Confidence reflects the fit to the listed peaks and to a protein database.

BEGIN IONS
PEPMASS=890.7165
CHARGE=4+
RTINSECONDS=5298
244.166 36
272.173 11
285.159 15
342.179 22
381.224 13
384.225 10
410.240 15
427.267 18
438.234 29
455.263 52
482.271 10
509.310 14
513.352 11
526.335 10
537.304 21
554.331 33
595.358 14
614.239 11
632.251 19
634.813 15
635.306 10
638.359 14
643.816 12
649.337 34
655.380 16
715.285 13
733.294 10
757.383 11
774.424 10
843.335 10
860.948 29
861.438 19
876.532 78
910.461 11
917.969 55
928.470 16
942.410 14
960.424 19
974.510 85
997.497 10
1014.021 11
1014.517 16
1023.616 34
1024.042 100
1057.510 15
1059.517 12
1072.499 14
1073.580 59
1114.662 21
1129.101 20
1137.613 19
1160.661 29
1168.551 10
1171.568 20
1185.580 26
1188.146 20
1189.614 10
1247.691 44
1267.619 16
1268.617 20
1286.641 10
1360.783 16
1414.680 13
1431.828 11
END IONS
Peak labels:
m/z 244.166: y(2) +PK
m/z 381.224: y(3) +H
m/z 482.271: y(4) +T
m/z 595.358: y(5) +L
m/z 876.532: y(8) +PAL
m/z 1160.661: y(10) +HF
m/z 1247.691: y(11) +S
m/z 1360.783: y(12) +L
m/z 1431.828: y(13) +A
m/z 860.948: y(15)++ +C(pam)D
m/z 917.969: y(16)++ +N
m/z 974.510: y(17)++ +L
m/z 1024.042: y(18)++ +V
m/z 1073.580: y(19)++ +V
m/z 1137.613: y(20)++ +Q
m/z 1188.146: y(21)++ +T
m/z 342.179: b(4)
m/z 455.263: b(5) +I
m/z 554.331: b(6) +V
m/z 655.380: b(7) +T
m/z 928.470: b(10) +GTD
m/z 1057.510: b(11) +E
m/z 1185.580: b(12) +Q
m/z 1286.641: b(13) +T
m/z 1414.680: b(14) +Q
m/z 1129.101: y(20)-NH3++
m/z 438.234: b(5)-NH3
m/z 537.304: b(6)-NH3
m/z 638.359: b(7)-NH3
m/z 910.461: b(10)-H2O
m/z 1168.551: b(12)-NH3
m/z 1268.617: b(13)-H2O
m/z 427.267: a(5)
m/z 526.335: a(6)
m/z 384.225: int(VGNI)
Shortlist:
1. AVGNIVTGTDEQTQVVLNC(pam)DALSHFPALLTHPK [70%]
Neutral mass: 3558.837 Da

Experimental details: The sample is from Homo sapiens. Conditions of this sample: material: cells; extract: anti-Flag immunoprecipitation. For digestion, trypsin was used. The measurements used Q Exactive HF as the mass spectrometer and HCD for fragmentation.